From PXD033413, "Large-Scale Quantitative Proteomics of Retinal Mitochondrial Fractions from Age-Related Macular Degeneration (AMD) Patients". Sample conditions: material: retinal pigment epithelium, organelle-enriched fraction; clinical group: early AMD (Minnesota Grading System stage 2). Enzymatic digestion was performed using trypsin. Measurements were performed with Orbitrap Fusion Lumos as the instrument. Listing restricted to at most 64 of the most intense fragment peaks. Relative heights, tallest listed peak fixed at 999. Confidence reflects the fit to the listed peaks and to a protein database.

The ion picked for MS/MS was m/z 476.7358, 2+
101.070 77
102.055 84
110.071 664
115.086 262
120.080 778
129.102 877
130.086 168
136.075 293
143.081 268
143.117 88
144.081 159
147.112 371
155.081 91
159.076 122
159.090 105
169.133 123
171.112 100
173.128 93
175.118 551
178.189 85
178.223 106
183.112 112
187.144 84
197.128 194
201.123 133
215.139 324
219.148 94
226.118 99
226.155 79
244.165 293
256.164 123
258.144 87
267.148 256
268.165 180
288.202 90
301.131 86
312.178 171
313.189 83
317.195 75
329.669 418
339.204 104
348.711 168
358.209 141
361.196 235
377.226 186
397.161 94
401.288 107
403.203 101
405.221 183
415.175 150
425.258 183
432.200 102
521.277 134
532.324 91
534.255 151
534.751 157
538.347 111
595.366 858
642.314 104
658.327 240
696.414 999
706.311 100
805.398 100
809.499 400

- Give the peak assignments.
  147.11 = y1+, 244.17 = y2+, 358.21 = y3+, 521.28 = y4+, 658.33 = y5+, 329.67 = y5++, 805.40 = y6+, 403.20 = y6++, 432.20 = b3+, 129.10 = y1-H2O+, 130.09 = y1-NH3+, 226.16 = y2-H2O+, 267.15 = a2+, 415.18 = int HYN, 110.07 = immonium H, 120.08 = immonium F, 136.08 = immonium Y

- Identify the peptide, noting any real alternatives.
  FFHYNPK (confident, 99%)

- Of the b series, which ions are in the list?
  b3.

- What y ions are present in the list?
  y1, y2, y3, y4, y5 and y6.